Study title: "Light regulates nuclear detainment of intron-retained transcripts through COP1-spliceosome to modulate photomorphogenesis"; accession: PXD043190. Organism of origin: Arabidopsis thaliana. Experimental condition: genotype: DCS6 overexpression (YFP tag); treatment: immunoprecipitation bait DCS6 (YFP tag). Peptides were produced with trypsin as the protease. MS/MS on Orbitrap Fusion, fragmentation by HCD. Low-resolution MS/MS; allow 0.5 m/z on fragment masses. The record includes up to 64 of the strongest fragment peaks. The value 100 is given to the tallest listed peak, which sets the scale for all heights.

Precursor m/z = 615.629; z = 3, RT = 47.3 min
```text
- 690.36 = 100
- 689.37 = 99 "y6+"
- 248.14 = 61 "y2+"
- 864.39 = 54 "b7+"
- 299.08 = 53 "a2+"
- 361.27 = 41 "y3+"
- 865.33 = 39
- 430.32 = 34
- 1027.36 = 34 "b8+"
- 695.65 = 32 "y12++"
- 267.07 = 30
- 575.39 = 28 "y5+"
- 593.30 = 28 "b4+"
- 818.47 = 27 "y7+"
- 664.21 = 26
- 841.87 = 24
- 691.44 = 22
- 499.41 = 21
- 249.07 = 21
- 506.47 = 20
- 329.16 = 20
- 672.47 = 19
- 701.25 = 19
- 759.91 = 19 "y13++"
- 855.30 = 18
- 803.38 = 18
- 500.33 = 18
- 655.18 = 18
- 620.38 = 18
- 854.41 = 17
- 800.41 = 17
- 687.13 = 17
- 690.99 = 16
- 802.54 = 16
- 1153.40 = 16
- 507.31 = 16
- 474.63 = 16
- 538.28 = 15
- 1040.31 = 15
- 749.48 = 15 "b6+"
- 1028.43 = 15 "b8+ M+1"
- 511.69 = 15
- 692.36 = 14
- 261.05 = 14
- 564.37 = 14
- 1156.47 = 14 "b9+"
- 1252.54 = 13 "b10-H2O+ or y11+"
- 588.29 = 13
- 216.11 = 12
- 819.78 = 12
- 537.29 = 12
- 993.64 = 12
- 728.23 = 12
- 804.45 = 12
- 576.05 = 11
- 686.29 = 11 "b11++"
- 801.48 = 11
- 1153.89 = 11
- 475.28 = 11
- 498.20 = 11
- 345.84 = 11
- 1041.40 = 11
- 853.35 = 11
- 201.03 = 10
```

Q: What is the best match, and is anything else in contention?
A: YYEHVGDYENTLITK (confident, 99%)

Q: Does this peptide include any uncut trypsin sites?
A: No.

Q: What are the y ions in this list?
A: y2, y3, y5, y6, y7, y12 and y13.